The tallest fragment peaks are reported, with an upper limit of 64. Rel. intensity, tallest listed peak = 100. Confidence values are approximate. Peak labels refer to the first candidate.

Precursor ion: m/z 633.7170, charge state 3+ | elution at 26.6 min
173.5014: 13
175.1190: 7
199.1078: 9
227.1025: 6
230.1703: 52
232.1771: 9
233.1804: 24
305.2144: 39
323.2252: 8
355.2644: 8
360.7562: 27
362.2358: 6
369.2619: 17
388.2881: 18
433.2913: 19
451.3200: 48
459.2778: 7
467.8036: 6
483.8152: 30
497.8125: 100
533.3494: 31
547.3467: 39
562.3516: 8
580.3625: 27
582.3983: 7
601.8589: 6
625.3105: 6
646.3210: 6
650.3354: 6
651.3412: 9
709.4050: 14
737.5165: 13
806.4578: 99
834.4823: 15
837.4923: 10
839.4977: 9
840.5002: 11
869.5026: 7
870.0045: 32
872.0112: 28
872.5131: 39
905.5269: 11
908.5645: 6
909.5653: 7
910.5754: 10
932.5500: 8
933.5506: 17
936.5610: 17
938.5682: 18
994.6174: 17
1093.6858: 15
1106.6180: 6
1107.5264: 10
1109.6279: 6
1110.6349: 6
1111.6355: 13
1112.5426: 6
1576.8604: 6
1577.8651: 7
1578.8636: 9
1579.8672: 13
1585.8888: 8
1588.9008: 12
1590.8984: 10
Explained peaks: {"451.32": "y1", "580.36": "y2", "709.41": "y3", "806.46": "y4", "905.53": "y5", "737.52": "b1", "369.26": "b1²⁺", "433.29": "b2²⁺", "994.62": "b3", "497.81": "b3²⁺", "1093.69": "b4", "547.35": "b4²⁺", "562.35": "y2-H2O", "305.21": "whole tag"}
Ranked matches:
- [TMTpro]-K[TMTpro]QEVPEEK[TMTpro] - very strong
Modified residues: a TMTpro tag on the N-terminus, a TMTpro tag on K1 and a TMTpro tag on K8
Precursor error: -0.2 ppm
Explained intensity: 42%
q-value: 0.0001
Residues whose order the peaks leave open: none

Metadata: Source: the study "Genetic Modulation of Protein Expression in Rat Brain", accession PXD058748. Material from Rattus norvegicus was analysed. Experimental condition: material: whole brain. Digestion enzyme: trypsin. Instrument and fragmentation method: Orbitrap Fusion, HCD.